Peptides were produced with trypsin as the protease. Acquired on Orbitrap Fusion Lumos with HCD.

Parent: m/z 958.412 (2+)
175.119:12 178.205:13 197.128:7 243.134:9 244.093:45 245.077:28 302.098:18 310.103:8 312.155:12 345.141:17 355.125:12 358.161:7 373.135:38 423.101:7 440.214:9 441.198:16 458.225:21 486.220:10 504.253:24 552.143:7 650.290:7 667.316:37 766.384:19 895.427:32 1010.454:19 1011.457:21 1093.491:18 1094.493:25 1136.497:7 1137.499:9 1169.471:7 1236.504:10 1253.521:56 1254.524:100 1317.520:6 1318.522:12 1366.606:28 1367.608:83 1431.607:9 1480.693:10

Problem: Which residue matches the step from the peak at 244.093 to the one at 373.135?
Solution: Gap: 129.042 | Match: glutamate (E) | Residue mass: 129.043

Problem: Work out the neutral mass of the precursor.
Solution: Mass (neutral) 1914.809 Da, computed as (m/z − 1.00728) × 2.

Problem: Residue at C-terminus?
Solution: R, arginine.

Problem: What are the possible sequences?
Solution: AGDEIIC[+57.0215]M[+15.9949]DEVYGGTNR (confidence 99%)

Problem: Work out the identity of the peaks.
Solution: y1 (175.12); b3 (244.09); internal-GDE (302.10); a4 (345.14); b4-18 (355.13); internal-DEI (358.16); b4 (373.14); internal-C[+57.0215]M[+15.9949]D (423.10); a5 (458.23); b5 (486.22); y5 (504.25); internal-C[+57.0215]M[+15.9949]DE (552.14); y6-17 (650.29); y6 (667.32); y7 (766.38); y8 (895.43); y9 (1010.45); y9+i (1011.46); y10-64 (1093.49); y10-64+i (1094.49); y11-64 (1253.52); y11 (1317.52); y12-64 (1366.61)

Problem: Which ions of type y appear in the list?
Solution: y1, y5, y6, y7, y8, y9 and y11.

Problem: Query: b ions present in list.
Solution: b3, b4 and b5.